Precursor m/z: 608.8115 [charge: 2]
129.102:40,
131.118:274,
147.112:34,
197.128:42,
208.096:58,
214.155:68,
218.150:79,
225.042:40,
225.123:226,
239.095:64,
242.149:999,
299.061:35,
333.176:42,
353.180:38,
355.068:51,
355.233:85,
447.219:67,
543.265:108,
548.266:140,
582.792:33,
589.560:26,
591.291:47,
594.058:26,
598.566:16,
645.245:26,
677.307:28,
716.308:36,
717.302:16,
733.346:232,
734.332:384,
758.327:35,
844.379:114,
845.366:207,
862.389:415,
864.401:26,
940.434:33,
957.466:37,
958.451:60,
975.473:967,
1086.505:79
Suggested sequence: LQIQGQ[Deamidated]TNDAK [confident]
PTMs: deamidation on Q6
Formula: C50H85N15O20
Mass error: -0.9 ppm
Matched intensity: 79%
Species: Homo sapiens
Precursor neutral mass: 1215.608 Da
Annotation: y1 = 147.112, y2 = 218.150, y3 = 333.176, y4 = 447.219, y5 = 548.266, y6 = 677.307, y7 = 734.332, y8 = 862.389, y9 = 975.473, b2 = 242.149, b3 = 355.233, y1-H2O = 129.102, y7-NH3 = 717.302, y8-H2O = 844.379, y8-NH3 = 845.366, y9-H2O = 957.466, y9-NH3 = 958.451, y10-NH3 = 1086.505, y10-H2O 2+ = 543.265, b2-NH3 = 225.123, a2 = 214.155

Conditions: Sample: Homo sapiens. Digested with trypsin. MS2 fragmentation method: HCD.